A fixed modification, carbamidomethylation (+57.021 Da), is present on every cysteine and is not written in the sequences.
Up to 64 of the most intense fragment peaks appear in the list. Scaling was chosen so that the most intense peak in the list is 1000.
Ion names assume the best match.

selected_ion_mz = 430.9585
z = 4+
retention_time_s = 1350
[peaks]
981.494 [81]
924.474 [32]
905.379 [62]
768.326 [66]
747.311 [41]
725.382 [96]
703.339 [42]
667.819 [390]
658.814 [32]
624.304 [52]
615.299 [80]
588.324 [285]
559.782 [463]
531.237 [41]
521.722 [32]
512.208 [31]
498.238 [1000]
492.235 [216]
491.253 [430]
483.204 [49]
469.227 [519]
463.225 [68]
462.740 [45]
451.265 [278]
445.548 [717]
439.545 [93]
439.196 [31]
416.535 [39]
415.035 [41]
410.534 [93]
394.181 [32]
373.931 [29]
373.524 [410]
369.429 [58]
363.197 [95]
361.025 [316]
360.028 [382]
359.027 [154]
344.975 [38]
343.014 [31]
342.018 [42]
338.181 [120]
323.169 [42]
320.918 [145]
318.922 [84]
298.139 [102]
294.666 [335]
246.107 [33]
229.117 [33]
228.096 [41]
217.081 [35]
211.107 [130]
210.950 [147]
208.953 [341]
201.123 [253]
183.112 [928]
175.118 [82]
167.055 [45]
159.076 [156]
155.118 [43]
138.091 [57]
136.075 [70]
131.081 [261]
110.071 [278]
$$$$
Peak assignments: 498.238 = y13(3+) | 445.548 = y11(3+) | 469.227 = y12(3+) | 559.782 = y9(2+) | 491.253 = y8(2+) | 373.524 = y9(3+) | 667.819 = y11(2+) | 294.666 = y4(2+) | 588.324 = y4 | 451.265 = y3 | 110.071 = imm. H | 131.081 = internal-SA-CO | 201.123 = a2 | 159.076 = internal-SA | 211.107 = b2-H2O | 338.181 = y2 | 298.139 = b3-H2O | 725.382 = y5 | 363.197 = y5(2+) | 175.118 = y1 | 981.494 = y8 | 615.299 = y10-H2O(2+) | 136.075 = imm. Y | 624.304 = y10(2+) | 462.740 = y7(2+) | 703.339 = y12(2+) | 228.096 = internal-SAS-H2O | 416.535 = y10(3+) | 217.081 = internal-SE | 229.117 = b2 | 246.107 = internal-SAS | 924.474 = y7 | 394.181 = internal-HGAQ | 658.814 = y11-H2O(2+) | 373.931 = y13(4+)
Call: EVSASEHGAQHHIYR, 99%
Theoretical neutral mass: 1719.8077 Da | Precursor mass error: -1.6 ppm | Precursor neutral mass: 1719.805 Da | Stretches of unproven order: E1-V2, A9-Q10

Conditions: Species of origin: Homo sapiens. These are HCD spectra.